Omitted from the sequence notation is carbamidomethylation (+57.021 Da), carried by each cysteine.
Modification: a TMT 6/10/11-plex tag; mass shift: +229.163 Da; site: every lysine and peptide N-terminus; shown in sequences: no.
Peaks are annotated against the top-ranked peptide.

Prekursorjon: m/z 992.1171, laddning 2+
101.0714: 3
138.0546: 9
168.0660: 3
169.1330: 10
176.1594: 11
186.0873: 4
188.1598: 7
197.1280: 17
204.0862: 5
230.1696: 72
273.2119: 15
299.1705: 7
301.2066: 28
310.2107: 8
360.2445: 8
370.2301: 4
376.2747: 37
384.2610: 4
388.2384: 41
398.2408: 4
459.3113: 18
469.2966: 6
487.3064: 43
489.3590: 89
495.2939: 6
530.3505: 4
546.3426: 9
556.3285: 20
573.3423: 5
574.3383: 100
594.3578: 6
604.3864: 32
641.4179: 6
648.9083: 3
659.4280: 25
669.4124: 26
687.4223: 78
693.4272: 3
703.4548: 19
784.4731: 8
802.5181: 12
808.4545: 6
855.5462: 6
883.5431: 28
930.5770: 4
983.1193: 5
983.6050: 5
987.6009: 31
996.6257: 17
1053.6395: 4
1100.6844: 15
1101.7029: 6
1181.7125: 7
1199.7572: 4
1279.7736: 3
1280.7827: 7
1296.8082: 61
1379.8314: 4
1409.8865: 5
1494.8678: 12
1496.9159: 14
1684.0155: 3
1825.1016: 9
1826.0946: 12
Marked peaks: 101.0714 [immonium Q], 169.1330 [internal-PV-CO], 186.0873 [internal-GQ], 197.1280 [internal-PV], 230.1696 [intact tag], 273.2119 [a1], 299.1705 [internal-IGQ], 301.2066 [b1], 310.2107 [internal-LPV], 360.2445 [a2], 370.2301 [b2-H2O], 376.2747 [y1], 388.2384 [b2], 398.2408 [internal-VIGQ], 459.3113 [a3], 469.2966 [b3-H2O], 487.3064 [b3], 489.3590 [y2], 495.2939 [internal-PVIGQ], 546.3426 [a4], 556.3285 [b4-H2O], 574.3383 [b4], 594.3578 [internal-PVIGQV], 604.3864 [y3], 648.9083 [y10++], 659.4280 [a5], 669.4124 [b5-H2O], 687.4223 [b5], 703.4548 [y4], 784.4731 [b6], 802.5181 [y5], 855.5462 [a7], 883.5431 [b7], 930.5770 [y6], 983.1193 [precursor-H2O++], 983.6050 [precursor-NH3++], 987.6009 [y7], 996.6257 [b8], 1053.6395 [b9], 1100.6844 [y8], 1181.7125 [b10], 1199.7572 [y9], 1279.7736 [y10-NH3], 1280.7827 [b11], 1296.8082 [y10], 1379.8314 [b12], 1409.8865 [y11], 1494.8678 [b13], 1496.9159 [y12]
Possible peptides:
* ASVSLPVIGQVVDLK	0.99
Mods: only the fixed ones | Calculated mass: 1982.2182 Da | Cleavages seen: 14 of 14 | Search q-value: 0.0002 | Neutral mass: 1982.220 Da

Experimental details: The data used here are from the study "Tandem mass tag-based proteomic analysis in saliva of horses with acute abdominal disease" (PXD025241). Organism of origin: Equus caballus. Conditions of this sample: material: saliva; mixed conditions: acute abdominal disease and healthy horses with pooled internal standard. The peptides come from proteins digested with trypsin. The instrument used was Q Exactive Plus.